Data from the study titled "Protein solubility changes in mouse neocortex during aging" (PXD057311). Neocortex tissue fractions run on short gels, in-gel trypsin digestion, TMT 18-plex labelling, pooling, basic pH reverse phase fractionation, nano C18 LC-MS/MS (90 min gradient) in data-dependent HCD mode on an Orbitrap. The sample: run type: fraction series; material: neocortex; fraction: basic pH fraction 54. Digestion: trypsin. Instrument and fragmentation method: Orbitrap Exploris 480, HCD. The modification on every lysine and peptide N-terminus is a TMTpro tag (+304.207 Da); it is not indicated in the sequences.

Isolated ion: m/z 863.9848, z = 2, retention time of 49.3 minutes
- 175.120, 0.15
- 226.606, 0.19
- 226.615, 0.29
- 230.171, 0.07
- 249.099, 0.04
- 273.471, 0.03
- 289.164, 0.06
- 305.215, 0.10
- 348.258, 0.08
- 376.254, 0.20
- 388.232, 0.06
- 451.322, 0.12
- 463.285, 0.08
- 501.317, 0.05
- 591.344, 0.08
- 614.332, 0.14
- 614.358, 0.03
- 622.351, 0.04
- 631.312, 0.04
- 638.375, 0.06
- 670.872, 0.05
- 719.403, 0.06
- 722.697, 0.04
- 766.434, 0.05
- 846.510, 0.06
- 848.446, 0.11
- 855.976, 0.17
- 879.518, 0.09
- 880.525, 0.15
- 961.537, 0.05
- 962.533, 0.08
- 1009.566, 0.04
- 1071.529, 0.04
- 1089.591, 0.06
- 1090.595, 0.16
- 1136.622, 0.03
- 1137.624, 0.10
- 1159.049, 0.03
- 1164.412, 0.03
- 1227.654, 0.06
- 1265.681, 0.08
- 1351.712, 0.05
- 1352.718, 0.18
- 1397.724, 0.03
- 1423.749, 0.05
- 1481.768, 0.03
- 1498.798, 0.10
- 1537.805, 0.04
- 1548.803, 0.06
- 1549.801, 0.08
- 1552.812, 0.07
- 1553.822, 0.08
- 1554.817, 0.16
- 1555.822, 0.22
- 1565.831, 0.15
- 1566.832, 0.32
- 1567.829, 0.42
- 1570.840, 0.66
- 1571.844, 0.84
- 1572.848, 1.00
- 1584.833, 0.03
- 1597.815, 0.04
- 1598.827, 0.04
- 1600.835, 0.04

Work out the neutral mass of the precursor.
The value is 1725.955 Da, the product of (m/z − 1.00728) and 2.

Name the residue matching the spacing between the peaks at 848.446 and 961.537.
The spacing of 113.091 matches leucine or isoleucine (L/I), whose residue mass is 113.084.

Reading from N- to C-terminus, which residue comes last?
Residue: arginine (R).

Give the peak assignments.
175.120 [y1], 289.164 [y2], 388.232 [y3], 501.317 [y4], 638.375 [y5], 766.434 [y6], 879.518 [y7], 1136.622 [y9], 1351.712 [y11], 376.254 [b1], 463.285 [b2], 591.344 [b3], 719.403 [b4], 848.446 [b5], 961.537 [b6], 1089.591 [b7], 348.258 [a1], 305.215 [whole tag]

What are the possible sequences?
ASQQEIQHIVNR 99%

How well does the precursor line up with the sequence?
Computed m/z 863.9796, giving +6.0 ppm error.